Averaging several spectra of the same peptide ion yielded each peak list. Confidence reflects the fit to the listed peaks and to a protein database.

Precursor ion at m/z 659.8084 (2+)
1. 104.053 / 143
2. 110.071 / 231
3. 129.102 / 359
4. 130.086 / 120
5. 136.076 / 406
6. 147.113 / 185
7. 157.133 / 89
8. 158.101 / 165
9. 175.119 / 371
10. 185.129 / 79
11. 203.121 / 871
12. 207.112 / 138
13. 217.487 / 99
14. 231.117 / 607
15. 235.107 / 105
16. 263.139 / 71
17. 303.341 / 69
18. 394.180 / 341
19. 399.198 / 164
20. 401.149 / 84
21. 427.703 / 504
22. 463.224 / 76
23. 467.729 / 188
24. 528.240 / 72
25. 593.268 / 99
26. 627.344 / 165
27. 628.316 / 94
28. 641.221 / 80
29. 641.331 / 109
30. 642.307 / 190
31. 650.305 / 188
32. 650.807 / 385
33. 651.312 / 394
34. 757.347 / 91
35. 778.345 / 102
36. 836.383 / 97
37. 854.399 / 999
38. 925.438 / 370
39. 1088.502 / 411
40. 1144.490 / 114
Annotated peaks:
m/z 104.053: immonium M
m/z 110.071: immonium H
m/z 136.076: immonium Y
m/z 203.121: a2+
m/z 207.112: internal YA-CO
m/z 231.117: b2+
m/z 235.107: internal YA
m/z 263.139: internal VY
m/z 394.180: b3+
m/z 399.198: y3+
m/z 427.703: y7++
m/z 463.224: y8++
m/z 528.240: y4+
m/z 593.268: internal PTQEH
m/z 650.807: prec-H2O++
m/z 651.312: prec-H2O++ iso1
m/z 757.347: y6+
m/z 836.383: y7-H2O+
m/z 854.399: y7+
m/z 925.438: y8+
m/z 1088.502: y9+
Best hit: MVYAPTQEHGK[Carboxymethyl]
P(correct): 0.99
Chemical formula: C57H87N15O19S | Calculated monoisotopic mass: 1317.6023 Da | Stretches of unproven order: M1-V2, T6-Q7, H9-K11

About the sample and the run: Organism: Escherichia coli. Note that fragmentation was by HCD.